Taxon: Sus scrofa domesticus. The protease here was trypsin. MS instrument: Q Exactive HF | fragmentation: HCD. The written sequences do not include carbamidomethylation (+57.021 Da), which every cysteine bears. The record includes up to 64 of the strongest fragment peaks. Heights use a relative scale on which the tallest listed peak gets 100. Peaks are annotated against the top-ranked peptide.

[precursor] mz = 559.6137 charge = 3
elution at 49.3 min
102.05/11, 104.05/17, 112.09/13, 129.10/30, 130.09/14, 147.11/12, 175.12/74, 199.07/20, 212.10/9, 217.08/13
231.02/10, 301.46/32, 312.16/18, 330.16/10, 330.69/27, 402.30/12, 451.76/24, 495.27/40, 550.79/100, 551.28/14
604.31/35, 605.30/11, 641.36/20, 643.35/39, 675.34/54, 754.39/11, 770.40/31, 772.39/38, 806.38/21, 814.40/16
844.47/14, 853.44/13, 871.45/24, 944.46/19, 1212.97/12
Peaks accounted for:
m/z 147.11: y1 +K
m/z 604.31: y5
m/z 675.34: y6 +A
m/z 806.38: y7 +M
m/z 641.36: b5
m/z 770.40: b6 +E
m/z 871.45: b7 +T
m/z 129.10: y1-H2O
m/z 130.09: y1-NH3
m/z 853.44: b7-H2O
m/z 102.05: Imm-E
m/z 104.05: Imm-M
m/z 112.09: Imm-R-NH3
Likeliest peptide: IRELEETMAGERDK
Posterior probability: 90%
Monoisotopic mass: 1675.8199 Da | Error: -0.4 ppm | Bond coverage: 6 of 13 | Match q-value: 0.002 | Precursor neutral mass: 1675.819 Da | Order taken from the database: I1-E5, G10-D13